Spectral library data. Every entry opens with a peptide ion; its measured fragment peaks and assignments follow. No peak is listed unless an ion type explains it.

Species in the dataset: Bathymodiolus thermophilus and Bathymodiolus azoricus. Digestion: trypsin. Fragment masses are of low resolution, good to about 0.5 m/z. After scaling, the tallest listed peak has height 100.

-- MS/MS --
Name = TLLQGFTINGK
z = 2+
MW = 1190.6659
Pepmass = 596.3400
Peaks
mz: 187.16 height: 13 id: a2 or y2-17
mz: 215.25 height: 27 id: b2
mz: 318.32 height: 12 id: y3
mz: 328.40 height: 11 id: b3
mz: 431.42 height: 8 id: y4
mz: 456.36 height: 8 id: b4
mz: 489.54 height: 59 id: y9^2+
mz: 532.30 height: 17 id: y5
mz: 587.11 height: 100 id: prec-18^2+
mz: 679.63 height: 23 id: y6
mz: 736.41 height: 70 id: y7
mz: 737.51 height: 25 id: y7 iso1
mz: 864.58 height: 40 id: y8
mz: 865.64 height: 8 id: y8 iso1
mz: 977.53 height: 47 id: y9
mz: 978.45 height: 13 id: y9 iso1
Conf.: very high, 99%

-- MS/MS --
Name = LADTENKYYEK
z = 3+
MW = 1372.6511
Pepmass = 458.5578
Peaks
mz: 157.13 height: 3 id: a2
mz: 185.18 height: 6 id: b2
mz: 300.40 height: 2 id: b3
mz: 422.73 height: 6 id: y6^2+
mz: 439.28 height: 2 id: y3
mz: 537.89 height: 7 id: y8^2+
mz: 595.51 height: 100 id: y9^2+
mz: 622.05 height: 3 id: y10-18^2+
mz: 631.01 height: 52 id: y10^2+
Conf.: very high, 99%

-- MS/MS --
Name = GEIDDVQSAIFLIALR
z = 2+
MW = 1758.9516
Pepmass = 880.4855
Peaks
mz: 359.44 height: 42 id: y3
mz: 360.36 height: 8 id: y3 iso1
mz: 415.35 height: 7 id: b4
mz: 472.35 height: 32 id: y4
mz: 512.31 height: 7 id: b5-18
mz: 585.44 height: 33 id: y5
mz: 611.19 height: 13 id: b6-18
mz: 629.28 height: 28 id: b6
mz: 732.51 height: 68 id: y6
mz: 733.55 height: 18 id: y6 iso1
mz: 739.32 height: 10 id: b7-18
mz: 757.38 height: 25 id: b7
mz: 787.62 height: 22 id: y14^2+
mz: 844.41 height: 19 id: b8
mz: 845.56 height: 58 id: y7
mz: 846.59 height: 21 id: y7 iso1
mz: 871.74 height: 17 id: prec-18^2+
mz: 915.36 height: 16 id: b9
mz: 916.65 height: 28 id: y8
mz: 917.60 height: 18 id: y8 iso1
mz: 1003.60 height: 64 id: y9
mz: 1004.57 height: 25 id: y9 iso1
mz: 1010.49 height: 11 id: b10-18
mz: 1028.43 height: 39 id: b10
mz: 1029.52 height: 16 id: b10 iso1
mz: 1131.65 height: 100 id: y10
mz: 1132.71 height: 46 id: y10 iso1
mz: 1175.52 height: 12 id: b11
mz: 1176.64 height: 8 id: b11 iso1
mz: 1230.79 height: 15 id: y11
mz: 1231.75 height: 8 id: y11 iso1
mz: 1270.67 height: 7 id: b12-18
mz: 1271.71 height: 8 id: b12-17
mz: 1288.64 height: 25 id: b12
mz: 1289.68 height: 8 id: b12 iso1
mz: 1345.87 height: 7 id: y12
mz: 1384.67 height: 12 id: b13-17
mz: 1401.67 height: 63 id: b13
mz: 1402.67 height: 29 id: b13 iso1
mz: 1460.88 height: 12 id: y13
mz: 1461.88 height: 10 id: y13 iso1
mz: 1472.84 height: 11 id: b14
Conf.: very high, 99%